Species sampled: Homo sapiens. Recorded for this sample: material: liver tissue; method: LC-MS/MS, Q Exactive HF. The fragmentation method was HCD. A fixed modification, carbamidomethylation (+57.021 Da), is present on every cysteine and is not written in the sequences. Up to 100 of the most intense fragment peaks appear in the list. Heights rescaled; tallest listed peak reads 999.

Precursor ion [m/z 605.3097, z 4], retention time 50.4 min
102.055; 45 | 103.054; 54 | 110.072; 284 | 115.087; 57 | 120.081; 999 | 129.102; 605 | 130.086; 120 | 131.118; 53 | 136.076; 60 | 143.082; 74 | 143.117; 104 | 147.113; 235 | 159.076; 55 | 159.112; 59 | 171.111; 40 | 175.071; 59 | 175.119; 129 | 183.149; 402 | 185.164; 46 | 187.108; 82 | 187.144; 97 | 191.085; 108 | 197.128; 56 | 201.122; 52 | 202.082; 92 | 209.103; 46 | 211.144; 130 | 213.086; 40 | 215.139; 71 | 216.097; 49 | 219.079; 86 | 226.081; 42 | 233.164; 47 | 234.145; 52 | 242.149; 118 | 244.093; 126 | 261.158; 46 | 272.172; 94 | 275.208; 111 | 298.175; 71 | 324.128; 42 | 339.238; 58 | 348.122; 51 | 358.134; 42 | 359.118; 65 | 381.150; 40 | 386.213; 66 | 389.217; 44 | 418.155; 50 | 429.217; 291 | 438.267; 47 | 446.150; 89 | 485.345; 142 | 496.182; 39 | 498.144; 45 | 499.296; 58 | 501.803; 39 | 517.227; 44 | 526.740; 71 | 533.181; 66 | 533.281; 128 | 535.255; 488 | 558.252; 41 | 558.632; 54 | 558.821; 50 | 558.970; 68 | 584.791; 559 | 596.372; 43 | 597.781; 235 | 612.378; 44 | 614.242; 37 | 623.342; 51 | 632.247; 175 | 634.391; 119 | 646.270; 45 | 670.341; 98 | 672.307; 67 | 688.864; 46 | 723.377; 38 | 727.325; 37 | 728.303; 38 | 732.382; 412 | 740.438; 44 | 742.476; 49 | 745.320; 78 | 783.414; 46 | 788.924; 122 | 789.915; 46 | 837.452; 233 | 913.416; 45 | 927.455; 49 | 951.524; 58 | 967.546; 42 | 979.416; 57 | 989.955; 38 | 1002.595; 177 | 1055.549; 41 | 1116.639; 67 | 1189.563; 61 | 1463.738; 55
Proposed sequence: VSSNEDLPISMENPYKEPLKK
Estimated confidence: 0.99
Formula: C106H172N26O36S | Monoisotopic mass: 2417.2148 Da | Precursor error: -2.1 ppm | Explained intensity: 38% | Source protein: Small ribosomal subunit protein bS18m (MRPS18C, Q9Y3D5) | Protein positions: 44-64
Peak annotations:
  102.055 immonium E
  129.102 y1-H2O
  130.086 y1-NH3
  136.076 immonium Y
  147.113 y1
  159.112 a2
  187.108 b2
  275.208 y2
  298.175 int. PIS
  339.238 int. PLK
  348.122 int. SME
  359.118 int. NED
  389.217 int. PYK
  418.155 int. SSNE
  429.217 int. PISM
  446.150 int. SNED
  485.345 y4
  501.803 y8 2+
  517.227 b5
  558.632 y14 3+
  558.821 y9 2+
  558.970 y14 3+ 13C
  596.372 y5-H2O
  614.242 b6-H2O
  623.342 y10 2+
  632.247 b6
  688.864 y11 2+
  723.377 y12-H2O 2+
  727.325 b7-H2O
  728.303 b7-NH3
  732.382 y12 2+
  742.476 y6
  788.924 y13 2+
  837.452 y14 2+
  1002.595 y8
  1116.639 y9
  1463.738 y12